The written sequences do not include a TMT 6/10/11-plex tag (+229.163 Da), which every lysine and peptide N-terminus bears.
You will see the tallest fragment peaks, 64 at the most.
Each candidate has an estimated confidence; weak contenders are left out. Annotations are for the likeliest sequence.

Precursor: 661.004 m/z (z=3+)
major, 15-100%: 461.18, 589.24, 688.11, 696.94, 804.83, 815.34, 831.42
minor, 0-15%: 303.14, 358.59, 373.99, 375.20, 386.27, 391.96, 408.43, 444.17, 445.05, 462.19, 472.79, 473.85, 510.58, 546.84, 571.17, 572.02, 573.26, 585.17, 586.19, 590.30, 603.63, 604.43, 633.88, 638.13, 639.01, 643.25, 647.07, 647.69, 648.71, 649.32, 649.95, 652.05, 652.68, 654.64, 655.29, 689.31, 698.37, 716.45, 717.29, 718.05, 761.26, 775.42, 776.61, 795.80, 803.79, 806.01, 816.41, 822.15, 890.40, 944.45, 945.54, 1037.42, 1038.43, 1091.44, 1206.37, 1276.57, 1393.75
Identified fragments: 303.14 (y2) | 373.99 (y3) | 461.18 (y4) | 589.24 (y5) | 775.42 (y7) | 890.40 (y8) | 1037.42 (y9) | 386.27 (b2) | 716.45 (b5) | 815.34 (b6) | 408.43 (b6^2) | 944.45 (b7) | 472.79 (b7^2) | 1091.44 (b8) | 696.94 (b11^2) | 761.26 (b12^2) | 804.83 (b13^2) | 444.17 (y4-17) | 698.37 (b5-18) | 1276.57 (b10-17) | 688.11 (b11-18^2 or y6) | 655.29 (precursor-18^3) | 462.19 (y4 isotope) | 590.30 (y5 isotope) | 717.29 (b5 isotope) | 816.41 (b6 isotope)
Possible sequences:
  GVQAMVEFDSVQSAQR [99%]
Formula: C81[13C]4H138N23[15N]O28S
Calculated mass: 1979.9938 Da
Explained intensity: 64%
Bonds covered: 10 of 15
Source protein: Heterogeneous nuclear ribonucleoprotein L (HNRNPL, P14866)
Position in protein: 231-246
Protein's organism: Homo sapiens
Termini: one end was not made by the enzyme
Residues whose order the peaks leave open: G1-V2, Q3-M5, S10-V11, Q15-R16

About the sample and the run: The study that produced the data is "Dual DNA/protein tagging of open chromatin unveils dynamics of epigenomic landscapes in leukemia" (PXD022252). The biological source of the sample is Homo sapiens. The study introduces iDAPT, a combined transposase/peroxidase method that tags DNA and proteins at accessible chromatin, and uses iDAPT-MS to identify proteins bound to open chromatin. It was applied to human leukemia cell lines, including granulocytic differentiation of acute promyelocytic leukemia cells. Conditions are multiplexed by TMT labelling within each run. Sample conditions: material: nuclear lysate; extract: streptavidin enrichment of biotin-tagged chromatin proteins. Enzyme: trypsin. Which instrument and fragmentation? LTQ Orbitrap and CID. Low-resolution MS/MS; allow 0.5 m/z on fragment masses.